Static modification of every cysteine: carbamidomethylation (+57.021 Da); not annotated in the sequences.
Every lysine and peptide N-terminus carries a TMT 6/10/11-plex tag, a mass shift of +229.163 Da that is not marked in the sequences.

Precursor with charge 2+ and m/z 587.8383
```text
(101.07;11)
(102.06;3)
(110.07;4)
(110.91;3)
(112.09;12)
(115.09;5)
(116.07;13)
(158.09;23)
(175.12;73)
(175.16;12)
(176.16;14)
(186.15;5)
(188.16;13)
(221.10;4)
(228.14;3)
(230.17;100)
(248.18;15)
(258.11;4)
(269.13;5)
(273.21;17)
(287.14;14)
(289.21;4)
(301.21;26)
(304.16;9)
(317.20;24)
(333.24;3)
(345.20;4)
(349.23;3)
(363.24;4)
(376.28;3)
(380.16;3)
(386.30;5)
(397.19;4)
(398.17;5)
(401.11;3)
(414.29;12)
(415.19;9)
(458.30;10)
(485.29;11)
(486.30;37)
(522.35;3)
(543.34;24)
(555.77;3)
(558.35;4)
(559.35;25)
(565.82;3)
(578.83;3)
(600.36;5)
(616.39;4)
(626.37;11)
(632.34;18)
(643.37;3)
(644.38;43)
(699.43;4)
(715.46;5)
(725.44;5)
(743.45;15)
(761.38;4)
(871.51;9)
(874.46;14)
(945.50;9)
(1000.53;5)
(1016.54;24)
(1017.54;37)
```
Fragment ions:
- intact tag, 230.17
- y1, 175.12
- b4, 644.38
- b1, 301.21
- b3, 543.34
- y1-NH3, 158.09
- y5, 632.34
- a1, 273.21
- b5, 743.45
- y7, 874.46
- y2-NH3, 287.14
- b2, 414.29
- immonium R-NH3, 112.09
- immonium Q, 101.07
- b4-H2O, 626.37
- y2, 304.16
- b6, 871.51
- y3-NH3, 415.19
- a5, 715.46
- b5-H2O, 725.44
- a2, 386.30
- a4, 616.39
- int. QE, 258.11
- y6, 761.38
- prec-H2O^2, 578.83
- immonium E, 102.06
- int. VQ, 228.14
Candidates, best first:
1. ALETVQER [near certain]
PTMs: only the fixed ones
Molecular formula: C47[13C]4H88N13[15N]O17
Calculated mass: 1173.6556 Da
Mass error: +5.4 ppm
Matched intensity: 59%
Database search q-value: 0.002

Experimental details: The sample was digested using trypsin. Spectra from Q Exactive HF.